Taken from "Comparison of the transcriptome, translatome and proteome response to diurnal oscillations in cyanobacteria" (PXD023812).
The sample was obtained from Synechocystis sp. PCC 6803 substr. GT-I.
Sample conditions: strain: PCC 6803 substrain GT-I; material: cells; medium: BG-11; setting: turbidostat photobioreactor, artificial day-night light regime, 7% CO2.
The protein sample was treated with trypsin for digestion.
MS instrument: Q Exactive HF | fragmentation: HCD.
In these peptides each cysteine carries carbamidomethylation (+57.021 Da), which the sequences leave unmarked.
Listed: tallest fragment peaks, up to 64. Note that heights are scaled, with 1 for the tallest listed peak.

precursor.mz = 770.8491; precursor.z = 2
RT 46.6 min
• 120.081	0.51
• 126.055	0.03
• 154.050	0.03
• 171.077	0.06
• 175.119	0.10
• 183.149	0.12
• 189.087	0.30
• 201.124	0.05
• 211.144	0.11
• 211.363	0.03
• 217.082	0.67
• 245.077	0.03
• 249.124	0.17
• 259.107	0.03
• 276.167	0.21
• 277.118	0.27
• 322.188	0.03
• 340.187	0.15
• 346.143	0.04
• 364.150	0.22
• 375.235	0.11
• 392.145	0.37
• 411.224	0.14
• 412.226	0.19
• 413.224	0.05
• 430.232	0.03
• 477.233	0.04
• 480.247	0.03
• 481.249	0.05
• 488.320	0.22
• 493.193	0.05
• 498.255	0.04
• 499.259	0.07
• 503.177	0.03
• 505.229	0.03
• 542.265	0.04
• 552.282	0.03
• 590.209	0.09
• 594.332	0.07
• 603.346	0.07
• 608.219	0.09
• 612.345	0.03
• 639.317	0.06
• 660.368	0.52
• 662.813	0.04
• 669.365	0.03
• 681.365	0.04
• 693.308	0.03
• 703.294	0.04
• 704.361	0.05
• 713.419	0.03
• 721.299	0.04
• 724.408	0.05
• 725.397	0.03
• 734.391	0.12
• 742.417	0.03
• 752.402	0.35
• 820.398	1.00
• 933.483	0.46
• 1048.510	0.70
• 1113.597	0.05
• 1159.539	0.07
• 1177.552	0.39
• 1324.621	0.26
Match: SEFEDLCGDLVTR
Match confidence: almost certain
Modified residues: only the fixed ones; Protein: Chaperone protein dnaK3 (dnaK3, P73098); Position in protein: 298-310; Taxon: Synechocystis sp.; Measured neutral mass: 1539.684 Da; Residues whose order the peaks leave open: S1-E2
Ions assigned: 120.081 (immonium F) | 175.119 (y1) | 189.087 (a2) | 201.124 (internal VT) | 217.082 (b2) | 245.077 (internal ED) | 249.124 (internal EF-CO) | 259.107 (internal EF-H2O) | 276.167 (y2) | 277.118 (internal EF) | 346.143 (b3-H2O) | 364.150 (b3) | 375.235 (y3) | 392.145 (internal FED) | 488.320 (y4) | 493.193 (b4) | 505.229 (internal FEDL) | 590.209 (b5-H2O) | 603.346 (y5) | 608.219 (b5) | 660.368 (y6) | 662.813 (y11(2+)) | 693.308 (a6) | 703.294 (b6-H2O) | 721.299 (b6) | 820.398 (y7) | 933.483 (y8) | 1048.510 (y9) | 1159.539 (y10-H2O) | 1177.552 (y10) | 1324.621 (y11)